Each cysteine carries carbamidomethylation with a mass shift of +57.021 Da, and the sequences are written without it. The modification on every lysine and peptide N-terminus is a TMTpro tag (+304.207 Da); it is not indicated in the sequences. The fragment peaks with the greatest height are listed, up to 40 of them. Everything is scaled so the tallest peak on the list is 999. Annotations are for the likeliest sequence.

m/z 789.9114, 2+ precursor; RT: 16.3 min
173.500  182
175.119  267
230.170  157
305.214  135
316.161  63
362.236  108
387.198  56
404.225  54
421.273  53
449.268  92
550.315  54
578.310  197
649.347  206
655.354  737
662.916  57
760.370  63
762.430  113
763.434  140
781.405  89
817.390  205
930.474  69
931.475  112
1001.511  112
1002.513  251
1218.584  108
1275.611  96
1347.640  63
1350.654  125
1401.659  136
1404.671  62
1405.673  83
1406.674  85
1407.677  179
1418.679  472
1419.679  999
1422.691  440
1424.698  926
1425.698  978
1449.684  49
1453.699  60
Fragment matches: 175.119 is y1 | 649.347 is b4 | 817.390 is y11 | 578.310 is b3 | 305.214 is whole tag | 762.430 is b5 | 1001.511 is y13 | 362.236 is b1 | 449.268 is b2 | 930.474 is y12 | 316.161 is y3-NH3 | 760.370 is y10 | 387.198 is y4-NH3 | 550.315 is a3 | 404.225 is y4 | 421.273 is a2
Candidate peptides:
1) GSEALGGGGGGAAGTR, probability 99%
Precursor error: +0.0 ppm
Protein: Sodium- and chloride-dependent GABA transporter 3 (Slc6a11, P31647)
Position in protein: 20-35
Protein's organism: Rattus norvegicus
Observed mass: 1577.808 Da
Residues whose order the peaks leave open: G7-A12, A13-T15

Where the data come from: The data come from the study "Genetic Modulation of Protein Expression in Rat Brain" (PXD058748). The sample is from Rattus norvegicus. The sample: material: whole brain. Enzyme used for proteolysis: trypsin. The fragmentation method was HCD, and the measurements were made on Orbitrap Fusion.